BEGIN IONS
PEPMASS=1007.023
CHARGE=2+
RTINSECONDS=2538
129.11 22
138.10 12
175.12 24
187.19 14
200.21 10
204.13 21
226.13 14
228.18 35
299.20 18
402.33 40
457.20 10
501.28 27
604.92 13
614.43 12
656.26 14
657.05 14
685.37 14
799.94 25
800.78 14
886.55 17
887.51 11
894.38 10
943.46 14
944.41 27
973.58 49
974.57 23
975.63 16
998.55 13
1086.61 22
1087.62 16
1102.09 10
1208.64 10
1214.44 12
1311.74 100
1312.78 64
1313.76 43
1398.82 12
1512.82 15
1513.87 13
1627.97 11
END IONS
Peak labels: 175.12 is y(1); 200.21 is a(2); 228.18 is b(2); 299.20 is b(3); 402.33 is y(3); 501.28 is b(5) or y(4); 614.43 is y(5); 685.37 is b(8)-NH3 or y(6); 886.55 is y(8); 887.51 is y(8) M+1; 973.58 is y(9); 974.57 is y(9) M+1; 1086.61 is y(10); 1087.62 is y(10) M+1; 1311.74 is y(12); 1312.78 is y(12) M+1; 1398.82 is y(13); 1512.82 is y(15); 1513.87 is y(15) M+1; 1627.97 is y(16)
Best hit: VQASDGGSPQLSSNALVQVR - very high, 99%
Mods: none | Elemental formula: C83H141N27O31 | Monoisotopic mass: 2012.0287 Da | Bond coverage: 12 of 19 | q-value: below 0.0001 | Protein's organism: Mus musculus | Precursor neutral mass: 2012.031 Da | Residues whose order the peaks leave open: V1-Q2, P9-Q10, S13-A15, L16-V17, Q18-V19

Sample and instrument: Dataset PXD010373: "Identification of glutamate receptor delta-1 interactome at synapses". The sample was sourced from Mus musculus. Conditions of this sample: strain: Swiss; material: brain synaptic membrane fraction; time: postnatal day 15; extract: immunoprecipitation, on-bead tryptic digest. The protease used was trypsin. Spectra were recorded on Orbitrap Fusion Lumos using HCD fragmentation. Fragment m/z values are accurate only to about 0.5.